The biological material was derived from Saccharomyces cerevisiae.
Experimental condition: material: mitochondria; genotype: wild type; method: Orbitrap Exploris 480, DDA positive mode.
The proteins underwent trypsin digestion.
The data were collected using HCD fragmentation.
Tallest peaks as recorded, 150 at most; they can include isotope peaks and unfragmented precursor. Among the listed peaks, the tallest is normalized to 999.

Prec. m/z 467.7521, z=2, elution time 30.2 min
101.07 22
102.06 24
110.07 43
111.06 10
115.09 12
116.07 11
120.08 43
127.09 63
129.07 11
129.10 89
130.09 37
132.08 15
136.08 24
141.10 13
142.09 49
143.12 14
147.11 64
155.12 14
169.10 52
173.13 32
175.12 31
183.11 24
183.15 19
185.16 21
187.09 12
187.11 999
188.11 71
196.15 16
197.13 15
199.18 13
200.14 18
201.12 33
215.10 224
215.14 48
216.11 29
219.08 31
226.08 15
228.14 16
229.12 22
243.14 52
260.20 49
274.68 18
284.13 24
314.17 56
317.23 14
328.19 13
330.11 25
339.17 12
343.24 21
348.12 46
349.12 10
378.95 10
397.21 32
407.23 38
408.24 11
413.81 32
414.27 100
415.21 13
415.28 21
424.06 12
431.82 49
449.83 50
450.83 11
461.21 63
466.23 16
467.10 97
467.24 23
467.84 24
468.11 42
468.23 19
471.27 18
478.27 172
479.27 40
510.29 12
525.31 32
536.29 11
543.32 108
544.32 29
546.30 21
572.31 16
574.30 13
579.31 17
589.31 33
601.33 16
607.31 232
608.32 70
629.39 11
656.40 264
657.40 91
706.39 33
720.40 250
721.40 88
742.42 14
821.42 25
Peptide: DVLEAM[Oxidation]IK
Conf.: confident
Modifications: oxidation on M6
Elemental formula: C40H71N9O14S
Share of listed intensity explained: 71%
Cleavages seen: 6 of 7
Taxon: Saccharomyces cerevisiae
Order not fixed by the main ion series: D1-V2
Peak annotations: immonium E = 102.06; y1-H2O = 129.10; y1-NH3 = 130.09; y1 = 147.11; a2 = 187.11; a2 13C = 188.11; b2 = 215.10; int(LE-CO) = 215.14; b2 13C = 216.11; int(AM[Oxidation]) = 219.08; int(LE) = 243.14; y2 = 260.20; int(LEA) = 314.17; b3 = 328.19; int(EAM[Oxidation]-H2O) = 330.11; y3-CH4SO = 343.24; int(EAM[Oxidation]) = 348.12; y3 = 407.23; y3 13C = 408.24; y4-CH4SO = 414.27; y4-CH4SO 13C = 415.28; int(LEAM[Oxidation]) = 461.21; y4 = 478.27; y4 13C = 479.27; y5-CH4SO = 543.32; y5-CH4SO 13C = 544.32; y5-H2O = 589.31; y5 = 607.31; y5 13C = 608.32; y6-CH4SO = 656.40; y6-CH4SO 13C = 657.40; y6 = 720.40; y6 13C = 721.40